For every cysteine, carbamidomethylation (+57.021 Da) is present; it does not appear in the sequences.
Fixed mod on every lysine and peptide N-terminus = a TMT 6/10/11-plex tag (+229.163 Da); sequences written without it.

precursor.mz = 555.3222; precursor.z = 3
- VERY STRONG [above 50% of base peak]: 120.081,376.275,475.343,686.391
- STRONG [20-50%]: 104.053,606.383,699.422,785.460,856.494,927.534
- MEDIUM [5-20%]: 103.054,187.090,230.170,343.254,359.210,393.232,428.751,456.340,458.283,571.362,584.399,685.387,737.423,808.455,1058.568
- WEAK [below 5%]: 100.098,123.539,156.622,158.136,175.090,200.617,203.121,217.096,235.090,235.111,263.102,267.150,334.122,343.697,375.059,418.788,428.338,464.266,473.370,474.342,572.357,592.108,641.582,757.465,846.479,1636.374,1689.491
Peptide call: EVLDVAAMMVK
Confidence: high
PTMs: only the fixed ones
Formula: C68[13C]8H132N14[15N]2O20S2
Matched intensity: 65%
Cleavages seen: 10 of 10
Organism: Gallus gallus
Neutral mass: 1662.945 Da
Peak assignments: 376.28 [y1], 475.34 [y2], 606.38 [y3], 737.42 [y4], 808.46 [y5], 359.21 [b1], 458.28 [b2], 571.36 [b3], 686.39 [b4], 785.46 [b5], 856.49 [b6], 927.53 [b7], 1058.57 [b8], 757.47 [a5], 334.12 [int AMM], 104.05 [M immonium], 230.17 [tag ion]

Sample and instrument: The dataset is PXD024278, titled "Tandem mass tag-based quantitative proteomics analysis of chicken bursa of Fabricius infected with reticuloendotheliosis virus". Organism: Gallus gallus. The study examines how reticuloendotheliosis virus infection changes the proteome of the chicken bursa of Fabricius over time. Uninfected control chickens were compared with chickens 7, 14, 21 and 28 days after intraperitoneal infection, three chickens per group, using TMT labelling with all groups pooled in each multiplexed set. Experimental condition: strain: specific-pathogen-free chicken; material: bursa of Fabricius; fraction: 5. Digestion protease: trypsin. Acquisition: HCD on Q Exactive Plus.